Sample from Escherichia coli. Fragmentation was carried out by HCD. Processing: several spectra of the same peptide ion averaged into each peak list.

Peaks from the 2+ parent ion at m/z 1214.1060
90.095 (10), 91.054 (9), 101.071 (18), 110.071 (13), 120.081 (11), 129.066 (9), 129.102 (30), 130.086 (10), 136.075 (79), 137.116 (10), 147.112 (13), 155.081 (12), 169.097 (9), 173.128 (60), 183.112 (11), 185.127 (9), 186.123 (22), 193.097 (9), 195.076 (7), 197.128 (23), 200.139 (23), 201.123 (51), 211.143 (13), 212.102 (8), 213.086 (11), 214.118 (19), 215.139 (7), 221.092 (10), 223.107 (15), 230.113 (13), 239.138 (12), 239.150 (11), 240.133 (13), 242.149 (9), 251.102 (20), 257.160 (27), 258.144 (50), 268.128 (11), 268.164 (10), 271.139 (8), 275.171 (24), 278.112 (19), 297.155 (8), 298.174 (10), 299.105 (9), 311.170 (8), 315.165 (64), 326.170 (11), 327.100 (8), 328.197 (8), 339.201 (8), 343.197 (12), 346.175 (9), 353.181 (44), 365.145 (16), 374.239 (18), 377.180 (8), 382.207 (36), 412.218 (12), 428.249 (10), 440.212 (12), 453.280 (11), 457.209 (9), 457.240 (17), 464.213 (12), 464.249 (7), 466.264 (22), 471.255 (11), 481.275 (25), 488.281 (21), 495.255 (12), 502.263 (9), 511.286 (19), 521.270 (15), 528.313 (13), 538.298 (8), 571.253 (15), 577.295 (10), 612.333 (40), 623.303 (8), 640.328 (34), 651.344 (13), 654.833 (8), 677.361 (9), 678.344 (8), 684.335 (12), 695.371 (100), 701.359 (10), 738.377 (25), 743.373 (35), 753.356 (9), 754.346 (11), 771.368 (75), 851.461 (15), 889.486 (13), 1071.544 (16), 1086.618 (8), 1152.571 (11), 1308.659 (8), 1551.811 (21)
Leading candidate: SINLMEM[Carbamidomethyl]PGLNVGYLSYNVQK 70%; else SINLM[Carbamidomethyl]EMPGLNVGYLSYNVQK 20%
The site of the modification is ambiguous.
Peak assignments under the best match: 147.112 y1; 275.171 y2; 374.239 y3; 488.281 y4; 651.344 y5; 738.377 y6; 851.461 y7; 1071.544 y9; 1551.811 y14; 201.123 b2; 315.165 b3; 428.249 b4; 129.102 y1-H2O; 130.086 y1-NH3; 257.160 y2-H2O; 258.144 y2-NH3; 471.255 y4-NH3; 577.295 y10-NH3 2+; 183.112 b2-H2O; 297.155 b3-H2O; 173.128 a2; 268.164 int(PGL); 271.139 int(NVG); 365.145 int(SYN); 377.180 int(YNV); 382.207 int(PGLN); 464.213 int(SYNV); 481.275 int(PGLNV); 538.298 int(PGLNVG); 101.071 imm. Q; 136.075 imm. Y